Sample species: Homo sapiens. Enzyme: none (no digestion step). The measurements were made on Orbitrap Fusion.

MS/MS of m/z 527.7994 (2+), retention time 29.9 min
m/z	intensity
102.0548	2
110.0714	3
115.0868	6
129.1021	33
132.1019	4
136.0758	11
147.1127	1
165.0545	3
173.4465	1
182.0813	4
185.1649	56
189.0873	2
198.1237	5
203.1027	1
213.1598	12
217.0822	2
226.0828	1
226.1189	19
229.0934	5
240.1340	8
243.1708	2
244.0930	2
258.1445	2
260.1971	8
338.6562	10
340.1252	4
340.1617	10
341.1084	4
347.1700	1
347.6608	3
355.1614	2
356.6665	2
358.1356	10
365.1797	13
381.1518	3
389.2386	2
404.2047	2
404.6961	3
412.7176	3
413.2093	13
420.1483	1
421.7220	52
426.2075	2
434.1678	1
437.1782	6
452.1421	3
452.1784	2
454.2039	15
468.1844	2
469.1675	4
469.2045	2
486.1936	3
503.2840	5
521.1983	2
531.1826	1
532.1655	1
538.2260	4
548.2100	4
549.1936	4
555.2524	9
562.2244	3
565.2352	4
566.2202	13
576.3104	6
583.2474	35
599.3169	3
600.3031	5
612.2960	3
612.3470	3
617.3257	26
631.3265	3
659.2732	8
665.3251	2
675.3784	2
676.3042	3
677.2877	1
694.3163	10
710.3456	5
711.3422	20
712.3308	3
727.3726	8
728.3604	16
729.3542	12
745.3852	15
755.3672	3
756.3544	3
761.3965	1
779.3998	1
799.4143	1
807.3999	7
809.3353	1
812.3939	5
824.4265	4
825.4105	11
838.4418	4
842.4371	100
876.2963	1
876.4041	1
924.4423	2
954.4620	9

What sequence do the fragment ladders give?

The precursor appears at m/z 527.7994 with charge 2+; its neutral mass is 1053.584 Da.

From a start of water plus a proton (19.018), the y ions read from the C-terminal end:
y1 132.1019: +113.0841 = L/I
y2 260.1971: +128.0952 = K
y3 389.2386: +129.0415 = E
y4 503.2840: +114.0454 = N
y5 617.3257: +114.0417 = N
y6 745.3852: +128.0595 = Q
y7 842.4371: +97.0519 = P
Intact peptide (MH+) less the final y ion: 212.15 = a gap (could be L/I + V, in either order)

The steps fix <212.15>PQNNEKL, where a mass stands for residues that they leave open. L = Leu or Ile.

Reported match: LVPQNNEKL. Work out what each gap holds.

212.15: LV, 212.152 by calculation
Calculated mass 1053.582 Da; observed 1053.584 Da.

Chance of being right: 99%
Ion assignments: 132.1019 -> y1, 260.1971 -> y2, 389.2386 -> y3, 503.2840 -> y4, 617.3257 -> y5, 745.3852 -> y6, 842.4371 -> y7, 421.7220 -> y7 2+, 213.1598 -> b2, 243.1708 -> y2-NH3, 599.3169 -> y5-H2O, 600.3031 -> y5-NH3, 727.3726 -> y6-H2O, 728.3604 -> y6-NH3, 824.4265 -> y7-H2O, 825.4105 -> y7-NH3, 412.7176 -> y7-H2O 2+, 413.2093 -> y7-NH3 2+, 185.1649 -> a2, 198.1237 -> int PQ-CO, 226.0828 -> int NE-H2O, 226.1189 -> int PQ, 229.0934 -> int NN, 240.1340 -> int EK-H2O, 244.0930 -> int NE, 258.1445 -> int EK, 340.1252 -> int NNE-H2O, 340.1617 -> int PQN, 358.1356 -> int NNE, 454.2039 -> int PQNN, 486.1936 -> int QNNE, 583.2474 -> int PQNNE, 711.3422 -> int PQNNEK, 102.0548 -> imm E